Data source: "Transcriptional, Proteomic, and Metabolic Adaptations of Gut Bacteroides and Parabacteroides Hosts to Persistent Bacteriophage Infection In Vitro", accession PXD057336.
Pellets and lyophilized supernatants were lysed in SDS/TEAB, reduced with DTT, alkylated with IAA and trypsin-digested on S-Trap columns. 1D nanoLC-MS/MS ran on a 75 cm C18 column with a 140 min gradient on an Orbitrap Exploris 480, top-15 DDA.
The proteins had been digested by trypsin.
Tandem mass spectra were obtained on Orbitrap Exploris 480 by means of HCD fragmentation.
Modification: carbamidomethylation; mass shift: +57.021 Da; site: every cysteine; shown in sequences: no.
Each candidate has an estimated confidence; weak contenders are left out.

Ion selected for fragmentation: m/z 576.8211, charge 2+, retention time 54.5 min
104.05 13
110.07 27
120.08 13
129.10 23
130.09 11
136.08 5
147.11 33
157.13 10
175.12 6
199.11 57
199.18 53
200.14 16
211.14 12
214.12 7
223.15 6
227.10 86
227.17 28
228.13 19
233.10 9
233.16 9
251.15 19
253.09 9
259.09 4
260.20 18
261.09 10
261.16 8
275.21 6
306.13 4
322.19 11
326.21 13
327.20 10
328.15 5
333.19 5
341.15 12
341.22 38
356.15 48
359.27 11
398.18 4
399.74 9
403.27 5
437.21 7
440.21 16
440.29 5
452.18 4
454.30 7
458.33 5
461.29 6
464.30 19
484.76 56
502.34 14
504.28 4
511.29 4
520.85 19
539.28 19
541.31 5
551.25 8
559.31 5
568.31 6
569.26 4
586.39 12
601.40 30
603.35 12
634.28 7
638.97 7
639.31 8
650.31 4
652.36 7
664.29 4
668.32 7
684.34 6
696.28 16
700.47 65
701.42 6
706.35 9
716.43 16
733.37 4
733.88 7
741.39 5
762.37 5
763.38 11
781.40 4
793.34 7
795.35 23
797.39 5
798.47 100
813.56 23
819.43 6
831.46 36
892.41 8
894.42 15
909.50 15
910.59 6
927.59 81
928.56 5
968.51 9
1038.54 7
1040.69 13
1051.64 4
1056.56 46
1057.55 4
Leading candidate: ALHDIVELSR 0.90
Mods: none; Formula: C50H85N15O16; Calculated mass: 1151.6299 Da; Precursor mass error: -1.9 ppm; Share of listed intensity explained: 13%; Bond coverage: 7 of 9; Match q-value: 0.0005; Observed mass: 1151.628 Da; Order not fixed by the main ion series: E7-S9
Annotation: immonium H at 110.07 | a2 at 157.13 | y1 at 175.12 | b3 at 322.19 | b4 at 437.21 | y8^2 at 484.76 | y4 at 504.28 | y9^2 at 541.31 | precursor-17^2 at 568.31 | y5 at 603.35 | y6 at 716.43 | y7 at 831.46 | y8 at 968.51
Probably co-isolated: ILNIVVVQKK (2+, m/z 577.39): y1 at 147.11 | b2 at 227.17 | y2 at 275.21 | b3 at 341.22 | y3 at 403.27 | b4 at 454.30 | y4 at 502.34 | y5 at 601.40 | y6 at 700.47 | y7 at 813.56